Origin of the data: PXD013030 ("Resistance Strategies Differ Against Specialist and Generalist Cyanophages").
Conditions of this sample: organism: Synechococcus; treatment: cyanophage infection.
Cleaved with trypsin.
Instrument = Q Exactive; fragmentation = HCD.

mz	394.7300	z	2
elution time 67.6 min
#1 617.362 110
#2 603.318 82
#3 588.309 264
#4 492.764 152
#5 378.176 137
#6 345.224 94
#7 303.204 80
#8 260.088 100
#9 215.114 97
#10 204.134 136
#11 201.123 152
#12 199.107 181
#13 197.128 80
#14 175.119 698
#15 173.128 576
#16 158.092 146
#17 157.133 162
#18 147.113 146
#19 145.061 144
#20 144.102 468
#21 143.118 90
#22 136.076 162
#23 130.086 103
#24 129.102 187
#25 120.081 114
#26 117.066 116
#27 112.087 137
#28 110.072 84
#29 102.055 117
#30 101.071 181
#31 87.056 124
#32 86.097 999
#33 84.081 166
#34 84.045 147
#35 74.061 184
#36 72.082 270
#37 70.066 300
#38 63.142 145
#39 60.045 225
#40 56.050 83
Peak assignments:
60.045  a1
72.082  immonium V
84.081  immonium K-NH3
86.097  immonium L/I
117.066  a2
129.102  y1-H2O
130.086  y1-NH3
145.061  b2
147.113  y1
204.134  y2
260.088  b3
303.204  y3
Interpretation: SGDILVGK
P(correct): 90%
PTMs: none
Elemental formula: C34H61N9O12
Calculated mass: 787.4440 Da
Share of listed intensity explained: 34%
Backbone bonds with an ion: 5 of 7
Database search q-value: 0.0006
Observed mass: 787.445 Da